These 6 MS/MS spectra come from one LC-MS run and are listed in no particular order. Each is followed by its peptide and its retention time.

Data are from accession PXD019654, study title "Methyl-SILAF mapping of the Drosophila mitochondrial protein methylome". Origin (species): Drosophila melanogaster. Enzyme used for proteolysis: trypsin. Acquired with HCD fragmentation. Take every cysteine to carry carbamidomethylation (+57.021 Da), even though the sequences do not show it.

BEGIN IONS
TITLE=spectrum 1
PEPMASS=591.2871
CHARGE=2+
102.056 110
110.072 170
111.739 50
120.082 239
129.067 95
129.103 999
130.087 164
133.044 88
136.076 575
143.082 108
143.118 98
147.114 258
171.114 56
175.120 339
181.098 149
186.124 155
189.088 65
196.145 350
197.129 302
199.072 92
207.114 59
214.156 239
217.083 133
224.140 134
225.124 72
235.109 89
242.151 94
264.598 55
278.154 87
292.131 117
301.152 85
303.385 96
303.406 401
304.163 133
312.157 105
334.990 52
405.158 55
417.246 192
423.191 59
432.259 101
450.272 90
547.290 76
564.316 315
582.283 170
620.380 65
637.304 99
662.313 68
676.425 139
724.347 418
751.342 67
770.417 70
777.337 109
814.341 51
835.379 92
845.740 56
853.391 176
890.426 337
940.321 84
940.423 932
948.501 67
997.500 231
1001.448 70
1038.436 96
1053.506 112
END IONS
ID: QLSECFLER
Conf.: 0.99
Annotation: immonium E = 102.06, immonium F = 120.08, immonium C(cam) = 133.04, y1+ = 175.12, a2+ = 214.16, b2-H2O+ = 224.14, b2-NH3+ = 225.12, b2+ = 242.15, y2+ = 304.16, b3-NH3+ = 312.16, y3+ = 417.25, y4-NH3+ = 547.29, y4+ = 564.32, prec-H2O++ = 582.28, y5+ = 724.35, y6-H2O+ = 835.38, y6+ = 853.39, y7+ = 940.42, y8+ = 1053.51
RT (min): 89.9

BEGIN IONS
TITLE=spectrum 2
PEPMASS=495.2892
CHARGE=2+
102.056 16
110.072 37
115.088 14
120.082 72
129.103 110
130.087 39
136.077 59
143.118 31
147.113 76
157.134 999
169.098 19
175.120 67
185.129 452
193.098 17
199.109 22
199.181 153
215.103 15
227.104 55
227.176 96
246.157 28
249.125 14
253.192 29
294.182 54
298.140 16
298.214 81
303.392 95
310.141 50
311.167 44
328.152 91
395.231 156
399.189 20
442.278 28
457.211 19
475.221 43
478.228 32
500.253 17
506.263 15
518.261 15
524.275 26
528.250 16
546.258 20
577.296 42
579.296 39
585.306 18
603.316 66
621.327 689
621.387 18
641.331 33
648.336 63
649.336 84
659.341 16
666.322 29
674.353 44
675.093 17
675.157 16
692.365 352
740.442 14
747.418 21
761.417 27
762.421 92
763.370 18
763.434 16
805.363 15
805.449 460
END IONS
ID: AIIAPETFK
Conf.: 0.99
Annotation: immonium E = 102.06, immonium F = 120.08, y1-H2O+ = 129.10, y1-NH3+ = 130.09, y1+ = 147.11, a2+ = 157.13, internal AP = 169.10, b2+ = 185.13, internal PE-CO = 199.11, internal II-CO = 199.18, internal PE = 227.10, internal II = 227.18, internal TF = 249.13, y2+ = 294.18, internal APE = 298.14, b3+ = 298.21, internal PET-H2O = 310.14, y5++ = 311.17, internal PET = 328.15, y3+ = 395.23, internal APET = 399.19, internal PETF = 475.22, y4-H2O+ = 506.26, y4+ = 524.28, y5-H2O+ = 603.32, y5+ = 621.33, y6-H2O+ = 674.35, y6+ = 692.37, y7+ = 805.45
RT (min): 87.1

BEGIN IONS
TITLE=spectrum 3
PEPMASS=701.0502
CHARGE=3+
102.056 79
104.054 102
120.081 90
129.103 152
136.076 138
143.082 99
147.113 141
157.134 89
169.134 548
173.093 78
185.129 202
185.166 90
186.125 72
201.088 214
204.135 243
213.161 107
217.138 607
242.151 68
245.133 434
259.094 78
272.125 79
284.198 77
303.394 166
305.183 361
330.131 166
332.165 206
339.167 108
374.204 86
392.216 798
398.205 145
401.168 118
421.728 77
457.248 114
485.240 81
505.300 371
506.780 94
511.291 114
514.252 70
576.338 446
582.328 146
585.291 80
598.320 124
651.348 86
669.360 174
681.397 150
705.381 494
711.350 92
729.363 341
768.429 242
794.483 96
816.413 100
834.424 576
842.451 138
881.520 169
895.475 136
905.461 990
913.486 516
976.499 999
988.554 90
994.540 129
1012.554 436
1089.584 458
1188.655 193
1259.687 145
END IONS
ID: LMSPATQLAVLAAEEALSTGK
Conf.: 0.99
Annotation: immonium E = 102.06, immonium M = 104.05, y1-H2O+ = 129.10, internal AA = 143.08, y1+ = 147.11, internal LA-CO = 157.13, internal AT = 173.09, internal LA = 185.13, internal VL-CO = 185.17, y2-H2O+ = 186.13, internal AE = 201.09, y2+ = 204.14, internal VL = 213.16, a2+ = 217.14, internal QL = 242.15, b2+ = 245.13, internal EE = 259.09, internal AAE = 272.13, internal LAV = 284.20, y3+ = 305.18, internal AEE = 330.13, b3+ = 332.17, y4-H2O+ = 374.20, y4+ = 392.22, internal PATQ = 398.21, internal AAEE = 401.17, y5+ = 505.30, internal PATQL = 511.29, y6+ = 576.34, internal PATQLA = 582.33, y7+ = 705.38, b7-H2O+ = 711.35, b7+ = 729.36, y8-H2O+ = 816.41, y8+ = 834.42, b8+ = 842.45, b9-H2O+ = 895.48, y9+ = 905.46, b9+ = 913.49, y10+ = 976.50, b10+ = 1012.55, y11+ = 1089.58, y12+ = 1188.66, y13+ = 1259.69
RT (min): 140.7

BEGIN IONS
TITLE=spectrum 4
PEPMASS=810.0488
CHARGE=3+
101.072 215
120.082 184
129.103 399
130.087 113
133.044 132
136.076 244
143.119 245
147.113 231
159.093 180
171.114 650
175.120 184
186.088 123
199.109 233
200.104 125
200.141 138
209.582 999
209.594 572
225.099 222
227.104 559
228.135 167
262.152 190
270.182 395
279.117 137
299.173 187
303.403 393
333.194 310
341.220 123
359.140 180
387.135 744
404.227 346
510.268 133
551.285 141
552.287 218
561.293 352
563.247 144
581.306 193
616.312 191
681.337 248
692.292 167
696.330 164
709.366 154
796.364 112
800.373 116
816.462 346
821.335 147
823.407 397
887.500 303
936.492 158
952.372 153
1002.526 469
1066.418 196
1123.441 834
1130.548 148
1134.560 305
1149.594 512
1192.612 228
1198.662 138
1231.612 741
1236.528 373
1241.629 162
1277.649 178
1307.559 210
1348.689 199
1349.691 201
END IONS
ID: SHTIAAQGGINAALGNMEEDDWK
Conf.: 0.99
Annotation: immonium Q = 101.07, y1-H2O+ = 129.10, y1-NH3+ = 130.09, y1+ = 147.11, immonium W = 159.09, b2+ = 225.10, internal GGI = 228.14, internal INA = 299.17, y2+ = 333.19, b5+ = 510.27, b12-H2O++ = 552.29, b12++ = 561.29, y4+ = 563.25, b6+ = 581.31, y5+ = 692.29, b7+ = 709.37, y6+ = 821.34, b9+ = 823.41, b10+ = 936.49, y7+ = 952.37, y8+ = 1066.42, y9+ = 1123.44, b13+ = 1192.61, y10+ = 1236.53, y11+ = 1307.56
RT (min): 113.4

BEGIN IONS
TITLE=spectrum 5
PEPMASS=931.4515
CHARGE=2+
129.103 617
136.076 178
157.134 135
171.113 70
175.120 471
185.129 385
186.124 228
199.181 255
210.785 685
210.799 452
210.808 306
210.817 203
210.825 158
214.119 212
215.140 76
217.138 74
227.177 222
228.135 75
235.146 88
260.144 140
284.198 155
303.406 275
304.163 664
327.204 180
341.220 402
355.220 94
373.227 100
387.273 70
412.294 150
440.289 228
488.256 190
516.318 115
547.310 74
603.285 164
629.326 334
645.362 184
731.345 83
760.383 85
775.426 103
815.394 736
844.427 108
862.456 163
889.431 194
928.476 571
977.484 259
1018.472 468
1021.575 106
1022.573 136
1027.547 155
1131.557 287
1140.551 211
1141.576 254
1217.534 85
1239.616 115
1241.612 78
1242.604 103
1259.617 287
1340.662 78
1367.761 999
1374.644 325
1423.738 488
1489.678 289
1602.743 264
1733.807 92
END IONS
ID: KMLDDQIEEDEELVR
Conf.: 0.99
Annotation: y1+ = 175.12, b2+ = 260.14, b3-H2O+ = 355.22, b3+ = 373.23, y3+ = 387.27, b4+ = 488.26, y4+ = 516.32, b5+ = 603.29, y5+ = 645.36, b6+ = 731.35, y6+ = 760.38, b7+ = 844.43, y7+ = 889.43, y8+ = 1018.47, y9+ = 1131.56, b10+ = 1217.53, y10-H2O+ = 1241.61, y10-NH3+ = 1242.60, y10+ = 1259.62, y11+ = 1374.64, y12+ = 1489.68, y13+ = 1602.74, y14+ = 1733.81
RT (min): 100.6

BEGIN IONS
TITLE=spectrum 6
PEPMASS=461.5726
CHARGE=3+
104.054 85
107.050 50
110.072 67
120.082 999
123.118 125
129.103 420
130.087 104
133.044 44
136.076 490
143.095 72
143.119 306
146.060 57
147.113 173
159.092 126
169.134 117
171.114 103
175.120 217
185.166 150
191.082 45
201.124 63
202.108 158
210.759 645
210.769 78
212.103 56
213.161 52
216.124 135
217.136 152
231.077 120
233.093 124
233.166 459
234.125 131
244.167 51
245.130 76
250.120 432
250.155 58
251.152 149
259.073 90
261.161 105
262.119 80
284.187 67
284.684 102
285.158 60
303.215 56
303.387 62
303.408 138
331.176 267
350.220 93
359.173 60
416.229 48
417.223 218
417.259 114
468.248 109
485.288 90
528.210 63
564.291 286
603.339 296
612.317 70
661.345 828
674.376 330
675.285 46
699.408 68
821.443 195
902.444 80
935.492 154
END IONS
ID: NYGINFAWNKR
Conf.: 0.99
Annotation: immonium F = 120.08, immonium Y = 136.08, immonium W = 159.09, y1+ = 175.12, a2+ = 250.12, internal GIN = 285.16, y2+ = 303.22, y3+ = 417.26, y7++ = 468.25, y4+ = 603.34, y5+ = 674.38, y6+ = 821.44, y7+ = 935.49
RT (min): 101.3